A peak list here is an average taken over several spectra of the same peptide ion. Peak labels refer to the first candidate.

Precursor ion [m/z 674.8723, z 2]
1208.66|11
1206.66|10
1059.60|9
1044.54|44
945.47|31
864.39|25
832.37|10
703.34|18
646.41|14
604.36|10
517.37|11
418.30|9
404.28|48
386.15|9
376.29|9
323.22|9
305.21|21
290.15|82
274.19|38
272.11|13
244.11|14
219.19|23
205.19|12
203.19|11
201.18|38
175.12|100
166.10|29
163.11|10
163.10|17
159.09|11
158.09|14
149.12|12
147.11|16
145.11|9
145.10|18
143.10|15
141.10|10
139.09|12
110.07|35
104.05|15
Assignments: {"y(1)-NH3": 158.09, "y(1)": 175.12, "y(2)": 290.15, "cleaved tag": 305.21, "a(1)": 376.29, "b(1)": 404.28, "b(2)": 517.37, "b(3)": 646.41, "y(6)": 703.34, "y(7)": 832.37, "y(8)": 945.47, "b(7)": 1059.60}
Best candidate: [iTRAQ8plex]-VLEGQIDDR
Certainty: 99%
Modified residues: an iTRAQ 8-plex tag on the N-terminus | Molecular formula: C50[13C]7H97N16[15N]O20 | Theoretical neutral mass: 1347.7301 Da | Intensity explained: 43% | Order not fixed by the main ion series: G4-D7

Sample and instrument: organism=Escherichia coli. Fragmentation was carried out by HCD.